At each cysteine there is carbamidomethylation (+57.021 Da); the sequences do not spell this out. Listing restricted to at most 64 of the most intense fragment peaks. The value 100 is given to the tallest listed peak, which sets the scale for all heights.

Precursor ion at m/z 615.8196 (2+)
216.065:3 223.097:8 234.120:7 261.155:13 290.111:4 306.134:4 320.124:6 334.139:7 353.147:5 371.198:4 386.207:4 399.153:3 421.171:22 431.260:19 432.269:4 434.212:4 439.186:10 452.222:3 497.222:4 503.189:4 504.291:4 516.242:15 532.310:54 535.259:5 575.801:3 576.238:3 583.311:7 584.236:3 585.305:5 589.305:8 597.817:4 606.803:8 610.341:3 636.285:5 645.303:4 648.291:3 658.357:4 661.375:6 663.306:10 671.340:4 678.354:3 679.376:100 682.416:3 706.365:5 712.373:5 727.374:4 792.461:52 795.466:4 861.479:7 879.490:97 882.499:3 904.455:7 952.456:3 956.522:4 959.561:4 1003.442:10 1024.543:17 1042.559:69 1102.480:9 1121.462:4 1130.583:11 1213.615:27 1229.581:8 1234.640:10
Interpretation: TSYSLFTGLGGK
How sure: very high, 99%
Could also be: none found
Modifications: none
Chemical formula: C56H87N13O18
Calculated mass: 1229.6292 Da
Precursor error: -3.7 ppm
Intensity explained: 62%
Bonds covered: 7 of 11
Stretches of unproven order: T1-S2, G8-L9, G10-K12
Peak assignments:
261.155,y3 +GGK
431.260,y5 +GL
532.310,y6 +T
679.376,y7 +F
792.461,y8 +L
879.490,y9 +S
1042.559,y10 +Y
439.186,b4
661.375,y7-18
861.479,y9-18
1024.543,y10-18
334.139,b3-18
421.171,b4-18

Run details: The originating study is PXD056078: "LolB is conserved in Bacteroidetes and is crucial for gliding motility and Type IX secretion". The sample is from Flavobacterium johnsoniae. Digestion of the proteins employed trypsin. Mass spectrometer used: timsTOF Pro.